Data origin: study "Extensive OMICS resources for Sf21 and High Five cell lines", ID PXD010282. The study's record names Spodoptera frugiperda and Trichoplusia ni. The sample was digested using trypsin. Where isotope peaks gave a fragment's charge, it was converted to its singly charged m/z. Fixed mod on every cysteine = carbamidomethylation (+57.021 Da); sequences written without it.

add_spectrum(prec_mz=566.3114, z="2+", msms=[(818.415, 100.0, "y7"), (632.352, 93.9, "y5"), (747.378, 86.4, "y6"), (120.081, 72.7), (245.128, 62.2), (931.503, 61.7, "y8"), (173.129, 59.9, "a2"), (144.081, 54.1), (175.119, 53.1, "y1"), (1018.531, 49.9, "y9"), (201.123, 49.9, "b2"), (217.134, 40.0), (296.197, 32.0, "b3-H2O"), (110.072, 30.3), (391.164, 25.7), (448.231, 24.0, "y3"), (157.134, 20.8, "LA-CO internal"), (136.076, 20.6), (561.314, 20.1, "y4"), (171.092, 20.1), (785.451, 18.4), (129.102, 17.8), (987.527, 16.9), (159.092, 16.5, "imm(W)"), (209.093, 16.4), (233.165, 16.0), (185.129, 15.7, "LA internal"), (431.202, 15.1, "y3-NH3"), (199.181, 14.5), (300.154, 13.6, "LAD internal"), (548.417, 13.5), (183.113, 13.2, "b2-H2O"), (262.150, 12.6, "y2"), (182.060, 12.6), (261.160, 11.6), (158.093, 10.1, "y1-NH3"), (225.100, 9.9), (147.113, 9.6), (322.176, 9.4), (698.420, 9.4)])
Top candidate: LSLADALWSR, probability 99%
Modifications: none
Molecular formula: C51H82N14O15
Monoisotopic mass: 1130.6084 Da
Mass error: -0.1 ppm
Explained intensity: 60%
Measured neutral mass: 1130.608 Da